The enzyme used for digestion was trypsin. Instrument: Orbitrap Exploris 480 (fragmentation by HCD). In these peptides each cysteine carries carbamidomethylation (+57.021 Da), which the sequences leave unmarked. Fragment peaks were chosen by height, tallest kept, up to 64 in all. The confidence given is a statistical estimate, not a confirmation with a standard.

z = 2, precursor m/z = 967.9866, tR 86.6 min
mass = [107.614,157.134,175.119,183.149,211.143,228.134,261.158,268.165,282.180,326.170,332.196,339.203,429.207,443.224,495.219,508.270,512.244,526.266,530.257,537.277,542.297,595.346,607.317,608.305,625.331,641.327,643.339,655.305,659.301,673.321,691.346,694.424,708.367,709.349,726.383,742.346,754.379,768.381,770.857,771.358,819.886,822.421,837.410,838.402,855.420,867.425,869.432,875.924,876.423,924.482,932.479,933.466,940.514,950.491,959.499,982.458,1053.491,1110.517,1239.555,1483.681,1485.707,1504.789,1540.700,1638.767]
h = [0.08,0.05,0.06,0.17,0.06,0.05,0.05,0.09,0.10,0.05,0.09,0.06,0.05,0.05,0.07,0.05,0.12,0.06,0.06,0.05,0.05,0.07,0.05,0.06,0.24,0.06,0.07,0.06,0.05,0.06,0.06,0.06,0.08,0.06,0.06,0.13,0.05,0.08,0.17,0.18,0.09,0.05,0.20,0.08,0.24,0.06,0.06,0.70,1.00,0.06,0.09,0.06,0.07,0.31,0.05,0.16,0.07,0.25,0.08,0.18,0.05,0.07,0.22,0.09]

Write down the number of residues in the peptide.
Its length is 19 residues.

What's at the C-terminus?
It is arginine (R).

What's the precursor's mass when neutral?
1933.959 Da, obtained as 2 × (m/z − 1.00728).

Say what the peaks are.
876.423 y17^2+ isotope
875.924 y17^2+
1110.517 y11
1540.700 y15
771.358 y15^2+ isotope
1483.681 y14
770.857 y15^2+
982.458 y9
742.346 y14^2+
282.180 b3
268.165 internal PIG
838.402 y7
1239.555 y12
1053.491 y10
175.119 y1
641.327 internal PIGPFE
1485.707 b16
157.134 a2
537.277 y4

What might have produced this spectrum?
#1 ALPIGPFEGAGSATESFQR - very strong

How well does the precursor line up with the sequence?
The calculated m/z comes out at 967.9840, for an error of +2.7 ppm.

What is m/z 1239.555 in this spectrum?
Assignment for m/z 1239.555: y12, i.e. the last 12 residues (EGAGSATESFQR), charge 1+.

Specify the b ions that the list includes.
b3 and b16.